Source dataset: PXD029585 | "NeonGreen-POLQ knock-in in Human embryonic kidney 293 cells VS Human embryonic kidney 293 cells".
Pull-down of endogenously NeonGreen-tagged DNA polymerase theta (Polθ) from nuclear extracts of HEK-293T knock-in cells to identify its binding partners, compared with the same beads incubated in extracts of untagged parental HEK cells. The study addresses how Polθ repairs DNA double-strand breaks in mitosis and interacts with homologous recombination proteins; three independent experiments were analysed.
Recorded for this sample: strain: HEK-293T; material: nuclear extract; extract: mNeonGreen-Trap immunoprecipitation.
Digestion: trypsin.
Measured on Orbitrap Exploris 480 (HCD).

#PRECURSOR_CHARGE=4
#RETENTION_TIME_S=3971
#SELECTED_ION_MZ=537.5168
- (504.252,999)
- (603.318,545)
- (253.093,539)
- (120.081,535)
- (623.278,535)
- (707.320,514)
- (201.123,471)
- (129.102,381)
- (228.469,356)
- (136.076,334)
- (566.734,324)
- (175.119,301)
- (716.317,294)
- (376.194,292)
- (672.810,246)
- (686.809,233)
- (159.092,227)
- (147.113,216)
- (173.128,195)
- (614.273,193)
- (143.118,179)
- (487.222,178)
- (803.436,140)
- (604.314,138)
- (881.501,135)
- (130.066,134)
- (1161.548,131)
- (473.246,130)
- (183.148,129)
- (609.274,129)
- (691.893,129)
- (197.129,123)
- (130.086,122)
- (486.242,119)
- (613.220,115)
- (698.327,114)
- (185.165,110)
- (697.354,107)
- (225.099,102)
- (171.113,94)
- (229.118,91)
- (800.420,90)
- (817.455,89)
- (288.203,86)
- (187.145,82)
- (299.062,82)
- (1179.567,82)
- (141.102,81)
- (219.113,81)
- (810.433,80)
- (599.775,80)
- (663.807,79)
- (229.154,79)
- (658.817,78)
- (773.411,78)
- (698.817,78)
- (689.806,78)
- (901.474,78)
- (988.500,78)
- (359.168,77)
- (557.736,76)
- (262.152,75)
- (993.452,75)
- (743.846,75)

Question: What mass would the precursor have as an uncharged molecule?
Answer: Neutral mass = 4 × (m/z − 1.00728) = 2146.038 Da.

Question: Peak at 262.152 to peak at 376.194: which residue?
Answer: A residue mass of 114.043, that of asparagine (N), matches the observed gap of 114.042.

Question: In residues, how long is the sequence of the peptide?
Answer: Its length is 19 residues.

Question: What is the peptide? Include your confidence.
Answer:
  DHGTSDFRESLVSLVQNSR	firm

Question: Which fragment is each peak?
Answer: 175.119 [y1+]; 262.152 [y2+]; 376.194 [y3+]; 504.252 [y4+]; 603.318 [y5+]; 803.436 [y7+]; 253.093 [b2+]; 613.220 [b6+]; 566.734 [b10++]; 623.278 [b11++]; 672.810 [b12++]; 359.168 [y3-NH3+]; 486.242 [y4-H2O+]; 487.222 [y4-NH3+]; 557.736 [b10-H2O++]; 614.273 [b11-H2O++]; 663.807 [b12-H2O++]; 707.320 [b13-H2O++]; 225.099 [a2+]; 173.128 [internal-SL-CO]; 201.123 [internal-SL]; 120.081 [Imm-F]

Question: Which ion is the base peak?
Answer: The annotation at m/z 504.252 is y4+, which stands for the last 4 residues (QNSR), charge 1+.

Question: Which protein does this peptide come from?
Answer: Protein MIS12 homolog (MIS12, Q9H081), residues 168 to 186.

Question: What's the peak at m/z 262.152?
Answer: At m/z 262.152 the ion is y2+, which denotes the last 2 residues (SR), charge 1+.

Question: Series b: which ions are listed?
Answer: b2, b6, b10, b11 and b12.